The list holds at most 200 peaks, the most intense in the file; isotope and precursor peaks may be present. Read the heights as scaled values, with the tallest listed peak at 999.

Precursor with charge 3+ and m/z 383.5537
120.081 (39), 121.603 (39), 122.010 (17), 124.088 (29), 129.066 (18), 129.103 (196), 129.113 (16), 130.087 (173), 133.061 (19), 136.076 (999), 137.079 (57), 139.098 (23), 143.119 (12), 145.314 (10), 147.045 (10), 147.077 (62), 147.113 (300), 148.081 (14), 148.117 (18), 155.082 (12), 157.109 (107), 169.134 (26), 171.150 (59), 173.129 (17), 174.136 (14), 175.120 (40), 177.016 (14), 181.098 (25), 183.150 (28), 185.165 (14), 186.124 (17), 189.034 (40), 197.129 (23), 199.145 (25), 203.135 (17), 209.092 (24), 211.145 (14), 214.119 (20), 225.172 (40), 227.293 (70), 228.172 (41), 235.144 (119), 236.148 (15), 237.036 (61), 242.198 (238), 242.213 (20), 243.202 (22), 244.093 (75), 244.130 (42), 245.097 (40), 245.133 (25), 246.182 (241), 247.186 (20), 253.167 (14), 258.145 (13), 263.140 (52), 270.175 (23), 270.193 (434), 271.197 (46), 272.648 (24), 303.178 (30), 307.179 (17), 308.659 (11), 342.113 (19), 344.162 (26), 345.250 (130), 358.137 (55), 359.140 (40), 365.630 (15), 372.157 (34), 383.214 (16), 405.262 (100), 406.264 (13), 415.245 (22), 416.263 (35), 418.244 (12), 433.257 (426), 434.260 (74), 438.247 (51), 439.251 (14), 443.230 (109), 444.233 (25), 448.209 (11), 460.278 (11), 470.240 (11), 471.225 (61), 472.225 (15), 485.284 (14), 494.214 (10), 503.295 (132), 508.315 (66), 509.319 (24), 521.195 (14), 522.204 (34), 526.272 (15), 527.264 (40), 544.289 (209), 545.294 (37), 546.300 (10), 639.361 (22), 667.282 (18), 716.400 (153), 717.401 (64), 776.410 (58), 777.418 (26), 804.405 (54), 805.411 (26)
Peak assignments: 147.113 y1 +K, 246.182 y2 +V, 345.250 y3 +V, 173.129 y3(2+), 508.315 y4 +Y, 716.400 y6 +Q[Ammonia-loss]P, 270.193 b2 +RL, 433.257 b3 +Y, 544.289 b4 +Q[Ammonia-loss], 272.648 b4(2+), 804.405 b6 +PY, 129.103 y1-H2O, 130.087 y1-NH3, 228.172 y2-H2O, 253.167 b2-NH3, 415.245 b3-H2O, 527.264 b4-NH3, 129.113 a1, 242.198 a2, 405.262 a3, 776.410 a6, 171.150 int. VV-CO, 181.098 int. Q[Ammonia-loss]P-CO, 199.145 int. VV, 209.092 int. Q[Ammonia-loss]P, 235.144 int. YV-CO, 263.140 int. YV, 372.157 int. YQ[Ammonia-loss]P, 471.225 int. Q[Ammonia-loss]PYV, 136.076 immonium Y, 137.079 immonium Y M+1, 148.117 y1 M+1, 236.148 int. YV-CO M+1, 243.202 a2 M+1, 247.186 y2 M+1, 271.197 b2 M+1, 406.264 a3 M+1, 434.260 b3 M+1, 472.225 int. Q[Ammonia-loss]PYV M+1, 509.319 y4 M+1, 545.294 b4 M+1, 546.300 b4 M+2, 717.401 y6 M+1, 777.418 a6 M+1, 805.411 b6 M+1
Match: RLYQ[Ammonia-loss]PYVVK
Probability correct: 75%
Alternative assignments: none found

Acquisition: organism=Arabidopsis thaliana. The proteins had been digested by trypsin. MS/MS on Orbitrap Exploris 480, fragmentation by HCD.